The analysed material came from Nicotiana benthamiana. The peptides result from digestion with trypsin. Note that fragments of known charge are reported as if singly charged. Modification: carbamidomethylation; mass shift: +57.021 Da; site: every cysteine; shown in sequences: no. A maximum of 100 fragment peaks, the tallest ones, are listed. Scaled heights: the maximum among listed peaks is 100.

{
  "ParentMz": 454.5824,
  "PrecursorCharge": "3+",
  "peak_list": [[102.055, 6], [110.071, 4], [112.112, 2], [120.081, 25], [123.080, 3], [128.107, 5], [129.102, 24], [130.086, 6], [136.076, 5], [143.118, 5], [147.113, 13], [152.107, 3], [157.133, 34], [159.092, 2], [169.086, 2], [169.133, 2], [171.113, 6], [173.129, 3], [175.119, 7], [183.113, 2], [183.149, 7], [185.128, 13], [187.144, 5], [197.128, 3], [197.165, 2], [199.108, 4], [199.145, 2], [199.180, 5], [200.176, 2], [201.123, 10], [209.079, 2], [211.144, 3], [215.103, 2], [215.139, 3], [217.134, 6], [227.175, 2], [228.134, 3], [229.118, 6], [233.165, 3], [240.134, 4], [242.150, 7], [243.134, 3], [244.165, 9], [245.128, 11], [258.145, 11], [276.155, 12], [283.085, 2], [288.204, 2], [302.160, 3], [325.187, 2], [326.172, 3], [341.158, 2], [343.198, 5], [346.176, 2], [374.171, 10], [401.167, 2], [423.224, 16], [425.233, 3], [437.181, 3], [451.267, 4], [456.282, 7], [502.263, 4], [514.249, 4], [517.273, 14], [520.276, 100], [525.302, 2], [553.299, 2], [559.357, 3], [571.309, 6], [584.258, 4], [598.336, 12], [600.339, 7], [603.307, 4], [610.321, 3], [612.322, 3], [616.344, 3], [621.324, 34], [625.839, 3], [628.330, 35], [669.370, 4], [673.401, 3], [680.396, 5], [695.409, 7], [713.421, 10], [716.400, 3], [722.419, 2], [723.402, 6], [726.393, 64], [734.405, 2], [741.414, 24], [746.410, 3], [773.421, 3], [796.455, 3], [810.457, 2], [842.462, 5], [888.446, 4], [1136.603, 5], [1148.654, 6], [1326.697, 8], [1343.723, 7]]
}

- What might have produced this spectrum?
  #1 KVDLDGLTPFEK: near certain, 99%

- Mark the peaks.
  102.055,immonium E
120.081,immonium F
129.102,y1-18
130.086,y1-17
143.118,int(GL-28)
147.113,y1
171.113,int(GL)
187.144,int(LT-28)
197.128,int(LT-18)
199.108,int(TP)
200.176,a2
201.123,int(DL-28)
211.144,b2-17
215.103,int(VD)
215.139,int(LT)
217.134,int(PF-28)
229.118,int(DL)
245.128,int(PF)
258.145,y2-18
276.155,y2
302.160,y5-18^2
325.187,b3-18
326.172,b3-17
343.198,b3
346.176,int(TPF)
374.171,int(PFE)
401.167,int(DLDG)
423.224,y3
456.282,b4
502.263,y4-18
520.276,y4
553.299,b5-18
571.309,b5
600.339,a6
610.321,b6-18
621.324,y5
628.330,b6
713.421,a7
716.400,y6-18
723.402,b7-18
734.405,y6
741.414,b7
773.421,y7-18
842.462,b8
888.446,y8-18

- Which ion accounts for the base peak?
  m/z 520.276 = y4; the last 4 residues (PFEK), charge 1+.

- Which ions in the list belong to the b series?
  b3, b4, b5, b6, b7 and b8.